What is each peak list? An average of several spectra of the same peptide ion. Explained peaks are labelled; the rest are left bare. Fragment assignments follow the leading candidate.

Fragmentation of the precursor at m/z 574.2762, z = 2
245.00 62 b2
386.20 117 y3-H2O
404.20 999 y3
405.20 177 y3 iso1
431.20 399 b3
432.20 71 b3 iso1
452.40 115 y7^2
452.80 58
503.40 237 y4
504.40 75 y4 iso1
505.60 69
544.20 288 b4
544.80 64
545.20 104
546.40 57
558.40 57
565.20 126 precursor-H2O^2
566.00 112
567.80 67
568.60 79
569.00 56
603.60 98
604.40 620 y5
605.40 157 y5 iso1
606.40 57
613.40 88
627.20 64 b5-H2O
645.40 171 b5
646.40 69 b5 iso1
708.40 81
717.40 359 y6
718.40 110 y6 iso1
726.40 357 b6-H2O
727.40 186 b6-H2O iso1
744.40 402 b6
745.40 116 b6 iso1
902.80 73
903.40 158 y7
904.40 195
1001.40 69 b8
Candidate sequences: {"DEWITVPC(cam)K": "high, 99%"}
Modified residues: carbamidomethylation on C8; Chemical formula: C51H78N12O16S; Order not shown by the fragments: D1-E2, P7-C8

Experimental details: Source species: Danio rerio. For these spectra the fragmentation method was CID. MS2 resolution: low (0.5 m/z tolerance).